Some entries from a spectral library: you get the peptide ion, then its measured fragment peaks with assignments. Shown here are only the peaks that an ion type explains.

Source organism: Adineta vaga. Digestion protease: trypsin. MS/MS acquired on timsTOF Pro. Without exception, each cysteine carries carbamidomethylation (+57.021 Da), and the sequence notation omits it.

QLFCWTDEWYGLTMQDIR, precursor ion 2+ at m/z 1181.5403
m/z=288.203, I=2 (y2)
m/z=389.220, I=3 (b3)
m/z=403.231, I=3 (y3)
m/z=531.291, I=4 (y4)
m/z=532.222, I=2 (b4-NH3)
m/z=549.251, I=3 (b4)
m/z=644.322, I=1 (y5-H2O)
m/z=662.329, I=6 (y5)
m/z=707.335, I=2 (a5)
m/z=718.301, I=2 (b5-NH3)
m/z=735.328, I=4 (b5)
m/z=763.377, I=15 (y6)
m/z=836.376, I=2 (b6)
m/z=876.459, I=3 (y7)
m/z=933.483, I=14 (y8)
m/z=951.404, I=2 (b7)
m/z=1063.422, I=3 (b8-NH3)
m/z=1080.445, I=3 (b8)
m/z=1096.546, I=10 (y9)
m/z=1266.529, I=3 (b9)
m/z=1282.625, I=3 (y10)
m/z=1429.590, I=2 (b10)
m/z=1526.692, I=1 (y12)
m/z=1627.744, I=1 (y13)
m/z=1813.825, I=1 (y14)
m/z=1973.856, I=2 (y15)
m/z=2120.921, I=6 (y16)
m/z=2362.064, I=100 (precursor)
Certainty: near certain

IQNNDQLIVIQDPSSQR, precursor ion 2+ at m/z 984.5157
m/z=471.222, I=2 (int(NDQL))
m/z=556.282, I=3 (y5-H2O)
m/z=574.296, I=44 (y5)
m/z=585.263, I=16 (b5)
m/z=689.321, I=23 (y6)
m/z=696.296, I=11 (b6-NH3)
m/z=713.317, I=9 (b6)
m/z=809.383, I=10 (b7-NH3)
m/z=817.380, I=44 (y7)
m/z=826.409, I=24 (b7)
m/z=922.469, I=13 (b8-NH3)
m/z=927.970, I=3 (y16²⁺)
m/z=930.466, I=39 (y8)
m/z=939.494, I=22 (b8)
m/z=1021.534, I=10 (b9-NH3)
m/z=1029.529, I=40 (y9)
m/z=1038.558, I=23 (b9)
m/z=1142.617, I=21 (y10)
m/z=1151.639, I=7 (b10)
m/z=1255.713, I=11 (y11)
m/z=1279.714, I=3 (b11)
m/z=1394.740, I=4 (b12)
m/z=1968.017, I=100 (precursor)
Certainty: near certain

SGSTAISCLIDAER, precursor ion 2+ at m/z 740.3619
m/z=232.094, I=2 (b3)
m/z=315.130, I=4 (b4-H2O)
m/z=333.141, I=2 (b4)
m/z=375.199, I=7 (y3)
m/z=376.182, I=5 (a5)
m/z=386.168, I=22 (b5-H2O)
m/z=404.179, I=23 (b5)
m/z=489.268, I=5 (a6)
m/z=490.227, I=18 (y4)
m/z=499.252, I=9 (b6-H2O)
m/z=517.263, I=12 (b6)
m/z=574.295, I=3 (y10²⁺)
m/z=586.285, I=5 (b7-H2O)
m/z=603.308, I=23 (y5)
m/z=716.396, I=15 (y6)
m/z=731.352, I=10 (precursor-H2O²⁺)
m/z=764.329, I=2 (b8)
m/z=859.396, I=2 (b9-H2O)
m/z=876.423, I=31 (y7)
m/z=945.444, I=4 (y8-H2O)
m/z=963.456, I=100 (y8)
m/z=1076.541, I=46 (y9)
m/z=1129.576, I=2 (y10-H2O)
m/z=1147.579, I=16 (y10)
m/z=1248.626, I=8 (y11)
m/z=1317.644, I=3 (y12-H2O)
m/z=1479.719, I=9 (precursor)
Certainty: near certain